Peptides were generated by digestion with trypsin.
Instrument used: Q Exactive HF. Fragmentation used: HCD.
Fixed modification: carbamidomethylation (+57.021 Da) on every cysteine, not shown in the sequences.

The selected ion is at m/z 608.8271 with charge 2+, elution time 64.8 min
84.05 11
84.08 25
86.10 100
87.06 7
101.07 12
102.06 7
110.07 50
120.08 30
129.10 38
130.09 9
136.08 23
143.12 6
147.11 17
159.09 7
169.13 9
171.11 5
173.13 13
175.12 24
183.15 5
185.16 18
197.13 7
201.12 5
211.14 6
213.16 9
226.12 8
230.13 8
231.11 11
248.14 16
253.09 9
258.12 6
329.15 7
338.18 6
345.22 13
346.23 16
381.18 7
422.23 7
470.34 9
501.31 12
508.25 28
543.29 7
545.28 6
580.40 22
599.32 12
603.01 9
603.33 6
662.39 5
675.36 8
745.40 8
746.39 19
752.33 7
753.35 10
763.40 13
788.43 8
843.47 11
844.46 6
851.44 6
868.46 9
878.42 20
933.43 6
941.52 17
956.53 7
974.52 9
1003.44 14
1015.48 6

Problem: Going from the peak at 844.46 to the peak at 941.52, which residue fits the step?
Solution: The spacing comes out at 97.06. That corresponds to proline (P), residue mass 97.05.

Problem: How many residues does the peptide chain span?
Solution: A total of 10 residues.

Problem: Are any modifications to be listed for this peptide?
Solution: Negative.

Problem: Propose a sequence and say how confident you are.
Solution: QFPVTVHFNK, very high

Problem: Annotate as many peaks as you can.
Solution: [(110.07, "imm H"), (129.10, "y1-18"), (120.08, "imm F"), (84.08, "imm K-17"), (941.52, "y8"), (147.11, "y1"), (248.14, "a2"), (101.07, "a1"), (84.05, "imm Q-17"), (130.09, "y1-17"), (745.40, "y6"), (87.06, "imm N"), (545.28, "y4"), (844.46, "y7"), (338.18, "internal TVH"), (258.12, "b2-18")]

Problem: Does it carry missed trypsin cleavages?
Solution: No, none.

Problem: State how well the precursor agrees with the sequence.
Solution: Calc. m/z 608.8273, error -0.3 ppm.

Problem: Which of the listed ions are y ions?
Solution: y1, y4, y6, y7 and y8.